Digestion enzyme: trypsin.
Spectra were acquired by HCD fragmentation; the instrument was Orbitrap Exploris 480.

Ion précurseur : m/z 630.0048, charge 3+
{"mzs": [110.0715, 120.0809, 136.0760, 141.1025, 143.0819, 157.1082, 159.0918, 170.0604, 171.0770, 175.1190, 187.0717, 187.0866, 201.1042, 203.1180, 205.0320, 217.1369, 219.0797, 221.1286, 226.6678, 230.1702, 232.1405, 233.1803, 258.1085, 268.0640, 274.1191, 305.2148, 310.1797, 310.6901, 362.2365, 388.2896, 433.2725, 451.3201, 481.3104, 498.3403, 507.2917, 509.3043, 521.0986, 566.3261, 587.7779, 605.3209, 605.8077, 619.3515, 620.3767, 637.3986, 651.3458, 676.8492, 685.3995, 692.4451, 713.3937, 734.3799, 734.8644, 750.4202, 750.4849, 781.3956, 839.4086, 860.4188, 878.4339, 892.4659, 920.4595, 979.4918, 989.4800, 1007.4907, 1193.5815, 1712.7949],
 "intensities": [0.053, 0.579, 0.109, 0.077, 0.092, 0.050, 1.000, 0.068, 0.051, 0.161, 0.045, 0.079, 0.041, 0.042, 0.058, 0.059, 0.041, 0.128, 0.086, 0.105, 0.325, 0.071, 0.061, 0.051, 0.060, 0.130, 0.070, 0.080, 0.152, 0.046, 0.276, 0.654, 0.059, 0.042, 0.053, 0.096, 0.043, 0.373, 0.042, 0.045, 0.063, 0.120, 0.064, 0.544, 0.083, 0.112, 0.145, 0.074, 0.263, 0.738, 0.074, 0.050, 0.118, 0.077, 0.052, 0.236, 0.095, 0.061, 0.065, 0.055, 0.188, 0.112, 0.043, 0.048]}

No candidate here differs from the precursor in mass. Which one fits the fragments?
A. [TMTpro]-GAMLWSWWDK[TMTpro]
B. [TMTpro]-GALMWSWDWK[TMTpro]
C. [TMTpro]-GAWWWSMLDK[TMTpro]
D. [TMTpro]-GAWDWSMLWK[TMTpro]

D.

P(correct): 99%
Identified fragments: 159.0918: W immonium, 219.0797: int(SM), 274.1191: int(WS), 305.2148: tag ion, 310.6901: y2-NH3^2, 362.2365: b1, 433.2725: b2, 451.3201: y1, 619.3515: b3, 620.3767: y2-NH3, 637.3986: y2, 734.3799: b4, 750.4849: y3, 892.4659: a5, 920.4595: b5, 979.4918: a6, 989.4800: b6-H2O, 1007.4907: b6